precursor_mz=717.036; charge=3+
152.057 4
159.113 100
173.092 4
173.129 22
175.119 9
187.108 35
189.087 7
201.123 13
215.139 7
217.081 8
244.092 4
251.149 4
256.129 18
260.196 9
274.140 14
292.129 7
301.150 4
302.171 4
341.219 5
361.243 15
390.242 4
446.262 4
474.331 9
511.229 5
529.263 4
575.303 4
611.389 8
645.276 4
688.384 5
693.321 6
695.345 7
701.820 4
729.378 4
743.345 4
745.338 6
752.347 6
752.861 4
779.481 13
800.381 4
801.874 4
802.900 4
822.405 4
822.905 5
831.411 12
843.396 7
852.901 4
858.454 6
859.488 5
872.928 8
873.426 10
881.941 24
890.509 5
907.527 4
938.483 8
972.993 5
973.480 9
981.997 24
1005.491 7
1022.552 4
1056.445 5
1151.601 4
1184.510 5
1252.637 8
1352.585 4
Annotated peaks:
260.196: y2
361.243: y3
474.331: y4
611.389: y5
779.481: y7
390.242: y7++
907.527: y8
1022.552: y9
1151.601: y10
1252.637: y11
802.900: y14++
831.411: y15++
881.941: y16++
938.483: y17++
981.997: y18++
187.108: b2
274.140: b3
890.509: y8-NH3
822.405: y15-H2O++
822.905: y15-NH3++
872.928: y16-H2O++
873.426: y16-NH3++
972.993: y18-H2O++
973.480: y18-NH3++
256.129: b3-H2O
743.345: b8-NH3
1352.585: b13-H2O
159.113: a2
173.129: internal-SL-CO
201.123: internal-SL
215.139: internal-LT
244.092: internal-DQ
251.149: internal-HL
302.171: internal-SLT
Interpretation: SVSLTGTNHTEDQPAHLTLK 0.99
PTMs: none
Cleavages seen: 14 of 19
Protein: Electron transfer flavoprotein-ubiquinone oxidoreductase, mitochondrial (let-721, Q11190)
Neutral mass: 2148.086 Da
Cleavage: one end was not made by the enzyme
Order taken from the database: S1-V2, T7-H9, P14-A15, L19-K20

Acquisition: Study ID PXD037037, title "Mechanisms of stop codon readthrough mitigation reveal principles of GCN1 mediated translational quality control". Species in the dataset: Caenorhabditis elegans and Homo sapiens. Protease used: trypsin. For these measurements the instrument was Q Exactive HF and fragmentation was done by HCD.